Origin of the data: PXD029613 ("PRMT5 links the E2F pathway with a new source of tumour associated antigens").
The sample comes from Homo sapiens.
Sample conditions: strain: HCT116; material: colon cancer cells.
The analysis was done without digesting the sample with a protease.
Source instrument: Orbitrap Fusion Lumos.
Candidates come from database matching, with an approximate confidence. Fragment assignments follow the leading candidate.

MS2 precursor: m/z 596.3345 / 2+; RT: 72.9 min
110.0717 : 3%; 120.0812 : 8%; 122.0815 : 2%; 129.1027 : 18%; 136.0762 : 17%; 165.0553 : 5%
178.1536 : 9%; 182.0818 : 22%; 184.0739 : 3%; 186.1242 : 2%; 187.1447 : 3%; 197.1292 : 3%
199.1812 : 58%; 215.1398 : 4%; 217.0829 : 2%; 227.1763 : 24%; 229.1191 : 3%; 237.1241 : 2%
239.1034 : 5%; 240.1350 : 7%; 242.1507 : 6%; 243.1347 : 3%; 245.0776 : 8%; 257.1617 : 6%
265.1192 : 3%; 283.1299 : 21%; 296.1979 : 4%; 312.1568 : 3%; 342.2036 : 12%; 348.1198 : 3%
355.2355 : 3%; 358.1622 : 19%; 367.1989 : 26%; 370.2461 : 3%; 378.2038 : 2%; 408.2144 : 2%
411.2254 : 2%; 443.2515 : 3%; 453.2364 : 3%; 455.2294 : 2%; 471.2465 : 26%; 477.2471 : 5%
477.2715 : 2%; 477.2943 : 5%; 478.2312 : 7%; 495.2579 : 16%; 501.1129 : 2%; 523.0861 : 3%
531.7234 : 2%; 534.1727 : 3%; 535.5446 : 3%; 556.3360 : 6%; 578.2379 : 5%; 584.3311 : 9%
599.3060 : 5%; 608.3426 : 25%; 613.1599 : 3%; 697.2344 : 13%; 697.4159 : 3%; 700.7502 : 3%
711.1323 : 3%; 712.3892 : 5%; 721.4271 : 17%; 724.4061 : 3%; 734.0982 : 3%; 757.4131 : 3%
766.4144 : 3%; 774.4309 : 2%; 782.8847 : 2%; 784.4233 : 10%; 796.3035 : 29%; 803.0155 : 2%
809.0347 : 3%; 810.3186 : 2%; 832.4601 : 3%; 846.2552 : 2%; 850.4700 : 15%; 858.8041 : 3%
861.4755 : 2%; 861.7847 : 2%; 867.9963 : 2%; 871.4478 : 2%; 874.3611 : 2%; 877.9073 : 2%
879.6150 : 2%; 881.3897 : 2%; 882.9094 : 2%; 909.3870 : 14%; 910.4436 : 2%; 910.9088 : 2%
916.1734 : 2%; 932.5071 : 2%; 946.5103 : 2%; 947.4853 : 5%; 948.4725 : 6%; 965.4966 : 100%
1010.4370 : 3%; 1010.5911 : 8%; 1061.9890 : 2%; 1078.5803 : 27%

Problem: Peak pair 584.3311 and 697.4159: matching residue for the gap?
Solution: The spacing comes out at 113.0848. That corresponds to leucine or isoleucine (L/I), residue mass 113.0841.

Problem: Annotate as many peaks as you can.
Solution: 182.08 y1, 239.10 y2, 367.20 y3, 495.26 y4, 608.34 y5, 721.43 y6, 850.47 y7, 965.50 y8, 1078.58 y9, 227.18 b2, 342.20 b3, 471.25 b4, 584.33 b5, 697.42 b6, 1010.59 b9, 477.25 y4-H2O, 478.23 y4-NH3, 832.46 y7-H2O, 947.49 y8-H2O, 948.47 y8-NH3, 453.24 b4-H2O, 199.18 a2, 443.25 a4, 556.34 a5, 186.12 internal KG, 215.14 internal EL-CO, 217.08 internal DE-CO, 229.12 internal LD, 242.15 internal LQ, 243.13 internal EL, 245.08 internal DE, 257.16 internal QK, 355.24 internal LLQ, 358.16 internal LDE, 370.25 internal LQK, 136.08 imm. Y

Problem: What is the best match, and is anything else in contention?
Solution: LLDELLQKGY (almost certain)

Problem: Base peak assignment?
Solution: For m/z 965.4966, the assignment is y8: the last 8 residues (DELLQKGY), charge 1+.

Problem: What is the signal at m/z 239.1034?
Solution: The ion observed at m/z 239.1034 is y2. It represents the last 2 residues (GY), charge 1+.

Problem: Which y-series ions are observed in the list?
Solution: y1, y2, y3, y4, y5, y6, y7, y8 and y9.